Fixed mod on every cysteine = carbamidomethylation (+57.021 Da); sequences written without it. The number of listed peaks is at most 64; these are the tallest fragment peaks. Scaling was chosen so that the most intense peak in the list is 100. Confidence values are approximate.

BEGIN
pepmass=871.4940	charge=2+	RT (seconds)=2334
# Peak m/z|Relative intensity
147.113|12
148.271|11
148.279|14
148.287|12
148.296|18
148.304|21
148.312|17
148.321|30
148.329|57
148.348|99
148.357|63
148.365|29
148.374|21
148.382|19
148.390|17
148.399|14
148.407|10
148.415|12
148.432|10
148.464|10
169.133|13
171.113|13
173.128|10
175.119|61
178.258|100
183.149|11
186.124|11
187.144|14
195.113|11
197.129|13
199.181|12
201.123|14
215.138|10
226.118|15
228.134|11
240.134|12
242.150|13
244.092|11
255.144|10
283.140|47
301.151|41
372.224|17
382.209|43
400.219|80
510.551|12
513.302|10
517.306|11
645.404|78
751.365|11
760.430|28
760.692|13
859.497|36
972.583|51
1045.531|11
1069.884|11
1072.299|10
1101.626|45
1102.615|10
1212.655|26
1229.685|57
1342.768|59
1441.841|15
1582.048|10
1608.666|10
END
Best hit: N(deam)GKVIQEIVDKSGVVR 95%
Calculated mass: 1740.9734 Da; Precursor mass error: +0.0 ppm; Share of listed intensity explained: 46%; Backbone bonds with an ion: 10 of 15; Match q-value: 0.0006
Peak identities:
* 400.219 = b_4
* 645.404 = y_6
* 175.119 = y_1
* 1342.768 = y_12
* 1229.685 = y_11
* 972.583 = y_9
* 283.140 = b_3-H2O
* 1101.626 = y_10
* 382.209 = b_4-H2O
* 301.151 = b_3
* 859.497 = y_8
* 760.430 = y_7
* 1212.655 = y_11-NH3
* 372.224 = a_4
* 1441.841 = y_13
* 242.150 = internal-IQ
* 517.306 = y_5
* 186.124 = internal-GK
* 513.302 = b_5

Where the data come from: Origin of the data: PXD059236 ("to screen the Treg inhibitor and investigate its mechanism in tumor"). The sample material stems from Homo sapiens. Experimental condition: strain: HEK293T expressing RUNX1-Clu-Myc; genotype: overexpression of RUNX1-Clu-Myc; treatment: MG132 then Lanatoside C; dose: MG132 5 µM; time: MG132 1 h, then Lanatoside C 6 h. The enzyme used for digestion was trypsin. Instrument: Orbitrap Fusion Lumos; fragmentation: HCD.